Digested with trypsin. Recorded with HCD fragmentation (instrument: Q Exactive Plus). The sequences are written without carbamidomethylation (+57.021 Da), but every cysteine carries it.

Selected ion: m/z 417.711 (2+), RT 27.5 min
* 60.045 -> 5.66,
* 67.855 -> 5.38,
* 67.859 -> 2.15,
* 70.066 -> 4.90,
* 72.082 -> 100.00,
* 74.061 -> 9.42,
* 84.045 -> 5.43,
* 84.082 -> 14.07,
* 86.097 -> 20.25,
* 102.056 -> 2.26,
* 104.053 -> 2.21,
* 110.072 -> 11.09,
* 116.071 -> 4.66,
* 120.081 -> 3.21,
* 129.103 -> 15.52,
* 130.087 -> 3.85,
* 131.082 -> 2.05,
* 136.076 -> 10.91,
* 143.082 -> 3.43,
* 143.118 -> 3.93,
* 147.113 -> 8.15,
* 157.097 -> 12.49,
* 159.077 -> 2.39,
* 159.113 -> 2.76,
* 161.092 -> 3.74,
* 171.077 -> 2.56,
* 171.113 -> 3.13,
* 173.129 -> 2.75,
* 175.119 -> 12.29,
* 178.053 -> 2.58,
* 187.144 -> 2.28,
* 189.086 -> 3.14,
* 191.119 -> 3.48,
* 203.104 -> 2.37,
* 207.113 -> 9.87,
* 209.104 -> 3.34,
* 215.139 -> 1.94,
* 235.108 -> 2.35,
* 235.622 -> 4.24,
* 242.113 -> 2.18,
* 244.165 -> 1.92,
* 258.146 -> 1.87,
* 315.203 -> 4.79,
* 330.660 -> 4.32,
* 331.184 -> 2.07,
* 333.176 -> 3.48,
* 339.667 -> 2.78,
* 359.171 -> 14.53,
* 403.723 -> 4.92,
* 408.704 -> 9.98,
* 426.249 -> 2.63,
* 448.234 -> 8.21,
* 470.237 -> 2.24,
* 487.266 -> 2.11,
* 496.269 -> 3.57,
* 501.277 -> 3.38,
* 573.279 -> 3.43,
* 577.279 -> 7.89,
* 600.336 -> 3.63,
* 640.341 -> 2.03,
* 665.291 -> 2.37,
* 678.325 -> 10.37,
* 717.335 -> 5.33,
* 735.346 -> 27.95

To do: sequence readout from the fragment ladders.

A precursor at m/z 417.711 with charge 2+ means a neutral mass of 833.407 Da.

y series from the C-terminal end, starting value H2O + H+ (19.018):
y1 175.119: +156.101 = R
y3 448.234: +273.115 = a gap, perhaps C(+57.02) + L/I, or S + W
y4 577.279: +129.045 = E
y5 678.325: +101.046 = T
y6 735.346: +57.021 = G
Mass difference, last y ion to MH+: 99.07 = V

Reading the b ions from the N-terminus, with a proton (1.007) as the start:
b? 157.097: +156.090 = a gap, perhaps R, or G + V
b? 258.146: +101.049 = T

What the steps support is VGTE[273.115]R; they leave the rest open.

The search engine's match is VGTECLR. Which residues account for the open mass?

C(+57.02)L weighs 273.115, for the gap of 273.115.
Its calculated mass is 833.407 Da, and the precursor gives 833.407.

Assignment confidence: fairly high
Annotated peaks:
immonium V	72.082
immonium T	74.061
immonium E-18	84.045
immonium L/I	86.097
immonium E	102.056
a2	129.103
int(GT-28)	131.082
b2	157.097
int(GT)	159.077
y1	175.119
b3	258.146
y5-18(2+)	330.660
y5(2+)	339.667
y6-18(2+)	359.171
precursor-18(2+)	408.704
y3	448.234
y4	577.279
y5	678.325
y6-18	717.335
y6	735.346